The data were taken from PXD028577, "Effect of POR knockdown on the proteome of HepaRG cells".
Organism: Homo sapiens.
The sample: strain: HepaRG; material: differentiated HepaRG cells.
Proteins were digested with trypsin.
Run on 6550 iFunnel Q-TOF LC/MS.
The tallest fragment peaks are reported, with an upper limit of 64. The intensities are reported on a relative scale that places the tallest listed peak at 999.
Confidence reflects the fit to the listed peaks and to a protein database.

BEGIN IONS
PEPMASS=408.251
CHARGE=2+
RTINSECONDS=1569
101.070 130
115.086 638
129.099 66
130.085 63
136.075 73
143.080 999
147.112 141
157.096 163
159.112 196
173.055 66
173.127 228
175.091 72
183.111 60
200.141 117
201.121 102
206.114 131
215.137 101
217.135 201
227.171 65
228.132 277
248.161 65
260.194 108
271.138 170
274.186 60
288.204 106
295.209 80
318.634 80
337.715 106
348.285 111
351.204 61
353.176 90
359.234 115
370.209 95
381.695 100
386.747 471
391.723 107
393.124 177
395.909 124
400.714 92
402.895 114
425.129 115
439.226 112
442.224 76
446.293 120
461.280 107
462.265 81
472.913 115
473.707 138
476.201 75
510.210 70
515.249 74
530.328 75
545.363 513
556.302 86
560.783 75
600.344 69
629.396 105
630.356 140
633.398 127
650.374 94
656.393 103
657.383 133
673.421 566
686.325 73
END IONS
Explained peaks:
147.112 → y1 +K
260.194 → y2 +L
446.293 → y4 +SV
545.363 → y5 +V
673.421 → y6 +Q
143.080 → b1 +(carb)-V
271.138 → b2 +Q
370.209 → b3 +V
556.302 → b5 +SV
130.085 → y1-17
215.137 → y4-17^2+
656.393 → y6-17
353.176 → b3-17
439.226 → b4-18
115.086 → a1
228.132 → int. QV
101.070 → imm(Q)
Top hit: (carb)-VQVSVLK 85%
Calculated monoisotopic mass: 814.4913 Da
Bond coverage: 5 of 6
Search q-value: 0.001
Species: Homo sapiens
Measured neutral mass: 814.487 Da